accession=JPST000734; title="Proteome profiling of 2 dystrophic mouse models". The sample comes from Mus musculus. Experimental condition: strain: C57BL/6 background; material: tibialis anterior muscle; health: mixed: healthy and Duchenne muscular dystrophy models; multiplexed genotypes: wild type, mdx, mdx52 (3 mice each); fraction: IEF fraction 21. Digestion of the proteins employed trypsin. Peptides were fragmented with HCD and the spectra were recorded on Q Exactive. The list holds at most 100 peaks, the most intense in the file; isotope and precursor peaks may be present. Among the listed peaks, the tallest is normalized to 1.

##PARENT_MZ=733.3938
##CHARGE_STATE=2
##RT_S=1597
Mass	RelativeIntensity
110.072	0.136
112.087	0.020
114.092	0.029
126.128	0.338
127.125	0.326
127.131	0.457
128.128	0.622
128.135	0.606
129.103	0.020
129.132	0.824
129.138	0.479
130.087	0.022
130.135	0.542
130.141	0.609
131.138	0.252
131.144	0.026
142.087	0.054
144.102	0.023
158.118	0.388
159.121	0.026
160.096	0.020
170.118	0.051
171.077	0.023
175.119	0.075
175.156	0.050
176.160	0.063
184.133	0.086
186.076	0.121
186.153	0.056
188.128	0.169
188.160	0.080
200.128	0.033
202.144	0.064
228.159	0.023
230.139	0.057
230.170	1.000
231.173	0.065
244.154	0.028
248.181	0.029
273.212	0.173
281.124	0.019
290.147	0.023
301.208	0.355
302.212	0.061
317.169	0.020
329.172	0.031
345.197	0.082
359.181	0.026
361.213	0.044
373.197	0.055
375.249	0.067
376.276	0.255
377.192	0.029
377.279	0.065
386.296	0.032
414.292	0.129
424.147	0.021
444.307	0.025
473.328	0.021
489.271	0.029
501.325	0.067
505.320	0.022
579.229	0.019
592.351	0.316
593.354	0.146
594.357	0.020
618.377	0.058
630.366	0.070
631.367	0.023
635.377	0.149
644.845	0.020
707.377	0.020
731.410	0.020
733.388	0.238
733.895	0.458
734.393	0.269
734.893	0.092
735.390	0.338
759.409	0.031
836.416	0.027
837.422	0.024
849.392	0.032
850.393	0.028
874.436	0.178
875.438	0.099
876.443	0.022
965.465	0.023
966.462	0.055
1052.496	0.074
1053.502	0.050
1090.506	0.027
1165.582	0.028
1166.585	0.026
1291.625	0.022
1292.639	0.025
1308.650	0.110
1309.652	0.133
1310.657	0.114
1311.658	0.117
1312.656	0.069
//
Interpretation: (+229.16)-ALSEEDSEK(+229.16)
Estimated probability: 99%
Could also be: none
PTMs: a TMT 6/10/11-plex tag on the N-terminus and a TMT 6/10/11-plex tag on K9
Molecular formula: C56[13C]8H106N12[15N]2O24
Mass error: +1.2 ppm
Cleavages seen: 8 of 8
Protein's organism: Mus musculus
Neutral mass: 1464.773 Da
Stretches of unproven order: none
Peak identities:
126.128	reporter ion
127.125	reporter ion
127.131	reporter ion
128.128	reporter ion
128.135	reporter ion
129.132	reporter ion
129.138	reporter ion
130.135	reporter ion
130.141	reporter ion
131.138	reporter ion
131.144	reporter ion
230.170	tag ion
231.173	tag ion iso1
273.212	a1
301.208	b1
302.212	b1 iso1
376.276	y1
377.279	y1 iso1
386.296	a2
414.292	b2
473.328	a3
501.325	b3
505.320	y2
592.351	y3
593.354	y3 iso1
594.357	y3 iso2
630.366	b4
631.367	b4 iso1
707.377	y4
731.410	a5
759.409	b5
836.416	y5
837.422	y5 iso1
874.436	b6
875.438	b6 iso1
876.443	b6 iso2
965.465	y6
1052.496	y7
1053.502	y7 iso1
1090.506	b8
1165.582	y8
1166.585	y8 iso1